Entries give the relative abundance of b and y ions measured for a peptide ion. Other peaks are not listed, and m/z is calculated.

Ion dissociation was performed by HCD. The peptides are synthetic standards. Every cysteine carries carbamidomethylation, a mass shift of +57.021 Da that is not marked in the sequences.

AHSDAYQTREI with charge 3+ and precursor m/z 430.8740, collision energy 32
    132.102,7 y1
    206.085,1 b4++
    209.103,54 b2
    261.145,1 y2
    296.135,8 b3
    405.211,13 y6++
    411.162,52 b4
    417.246,11 y3
    482.199,100 b5
    518.293,90 y4
    645.263,13 b6
    646.352,57 y5
    809.415,1 y6

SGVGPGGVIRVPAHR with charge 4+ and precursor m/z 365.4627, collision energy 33
    145.061,6 b2
    156.593,1 y2++
    175.119,18 y1
    240.638,1 y4++
    244.129,2 b3
    301.151,3 b4
    312.178,2 y2
    316.535,1 y8+++
    335.542,1 y9+++
    368.222,1 y6++
    383.215,2 y3
    386.900,10 y11+++
    424.764,10 y7++
    474.299,4 y8++
    480.268,12 y4
    502.809,15 y9++
    531.320,100 y10++
    579.336,6 y5
    579.846,6 y11++
    608.357,14 y12++
    848.521,1 y7

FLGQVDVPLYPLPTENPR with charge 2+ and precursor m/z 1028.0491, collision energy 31
    175.119,3 y1
    261.160,9 b2
    272.172,4 y2
    318.181,2 b3
    386.215,5 y3
    446.240,11 b4
    515.257,1 y4
    545.308,6 b5
    648.851,2 y11++
    660.335,13 b6
    713.358,15 y6
    759.404,9 b7
    923.495,40 y8
    969.540,2 b9
    1086.558,11 y9
    1132.604,2 b10
    1199.642,4 y10
    1296.695,100 y11
    1395.763,7 y12
    1510.790,15 y13
    1609.858,4 y14

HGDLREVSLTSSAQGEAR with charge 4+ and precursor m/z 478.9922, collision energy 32
    175.119,16 y1
    195.088,5 b2
    216.614,2 y4++
    246.156,42 y2
    280.643,4 y5++
    310.115,10 b3
    316.162,2 y6++
    354.675,3 b6++
    370.196,3 b10+++
    375.199,7 y3
    404.209,13 b7++
    432.220,100 y4
    447.725,52 b8++
    504.267,73 b9++
    554.791,40 b10++
    560.279,70 y5
    598.307,18 b11++
    631.316,19 y6
    641.823,10 b12++
    677.341,2 b13++
    708.342,2 b6
    718.348,9 y7
    805.380,5 y8
    807.411,4 b7
    894.443,8 b8
    1007.527,9 b9
    1108.575,2 b10

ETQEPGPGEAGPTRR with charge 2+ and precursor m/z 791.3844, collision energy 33
    175.119,10 y1
    359.156,4 b3
    470.752,5 y9++
    488.199,3 b4
    499.262,2 y10++
    547.789,100 y11++
    586.342,2 y5
    612.310,3 y12++
    657.379,8 y6
    676.339,2 y13++
    726.863,23 y14++
    925.390,3 b9
    997.517,2 y10
    1094.570,9 y11
    1407.650,5 b14

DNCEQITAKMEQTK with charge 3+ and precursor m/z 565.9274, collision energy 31
    147.113,19 y1
    230.077,34 b2
    248.160,12 y2
    376.219,3 y3
    382.702,11 y6++
    390.108,9 b3
    418.221,12 y7++
    468.745,62 y8++
    505.262,12 y4
    525.287,44 y9++
    589.316,49 y10++
    636.302,36 y5
    653.837,50 y11++
    733.853,100 y12++
    764.397,15 y6
    790.874,2 y13++
    835.434,19 y7
    936.482,44 y8
    1049.566,12 y9
    1177.625,5 y10

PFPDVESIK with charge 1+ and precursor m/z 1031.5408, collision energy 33
    147.113,6 y1
    245.128,18 b2
    260.197,3 y2
    347.229,21 y3
    457.208,18 b4
    476.271,25 y4
    556.277,17 b5
    575.340,34 y5
    685.319,20 b6
    690.367,4 y6
    772.351,18 b7
    787.420,100 y7
    885.435,4 b8
    934.488,15 y8

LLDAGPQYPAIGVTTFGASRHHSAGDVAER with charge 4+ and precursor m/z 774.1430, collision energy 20
    175.119,5 y1
    227.175,34 b2
    342.202,42 b3
    413.239,20 b4
    470.261,24 b5
    474.267,4 y4
    566.608,3 y16+++
    600.291,4 y17+++
    646.315,3 y6
    652.321,6 y19+++
    661.321,2 y12++
    695.372,4 b7
    696.840,5 y13++
    717.353,5 y7
    725.351,15 y14++
    746.045,34 y22+++
    798.885,16 y15++
    800.400,25 y23+++
    804.385,7 y8
    849.409,12 y16++
    858.436,10 b8
    875.437,100 y25+++
    894.444,81 y26+++
    899.933,15 y17++
    918.123,28 y27+++
    941.444,7 y9
    956.466,58 y28+++
    977.978,20 y19++
    1026.526,6 b10
    1077.061,4 b21++
    1118.565,49 y22++
    1196.631,2 b12
    1200.096,8 y23++
    1264.125,4 y24++

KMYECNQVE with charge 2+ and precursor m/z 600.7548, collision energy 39
    148.060,100 y1
    247.129,32 y2
    260.143,20 b2
    276.628,4 b4++
    356.643,5 b5++
    413.665,9 b6++
    423.206,37 b3
    477.694,9 b7++
    552.249,49 b4
    712.279,29 b5
    826.322,30 b6
    954.381,24 b7

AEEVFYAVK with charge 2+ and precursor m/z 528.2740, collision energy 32
    147.113,17 y1
    201.087,100 b2
    246.181,18 y2
    314.179,5 y5++
    317.218,32 y3
    330.130,27 b3
    363.713,2 y6++
    429.198,2 b4
    480.282,39 y4
    576.266,1 b5
    627.350,64 y5
    726.419,41 y6
    739.330,1 b6
    810.367,1 b7
    855.461,82 y7
    984.504,6 y8

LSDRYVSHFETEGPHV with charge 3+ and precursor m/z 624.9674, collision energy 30
    118.086,12 y1
    201.123,12 b2
    205.113,6 y4++
    255.145,25 y2
    352.198,19 y3
    409.219,32 y4
    479.741,74 b8++
    526.743,21 y9++
    553.275,35 b9++
    617.796,58 b10++
    635.315,8 b5
    639.310,49 y6
    668.320,19 b11++
    732.841,19 b12++
    734.383,23 b6
    761.352,100 b13++
    768.352,56 y7
    809.878,24 b14++
    821.415,70 b7
    880.405,14 y15++
    915.421,66 y8
    958.474,35 b8

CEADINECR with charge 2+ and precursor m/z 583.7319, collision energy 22
    175.119,4 y1
    290.081,73 b2
    335.150,15 y2
    346.163,1 y5++
    361.118,34 b3
    403.677,1 y6++
    439.195,2 y7++
    464.192,12 y3
    476.145,28 b4
    503.717,1 y8++
    578.235,62 y4
    589.229,16 b5
    691.319,27 y5
    703.272,4 b6
    806.346,46 y6
    832.314,5 b7
    877.383,100 y7
    992.345,1 b8
    1006.426,7 y8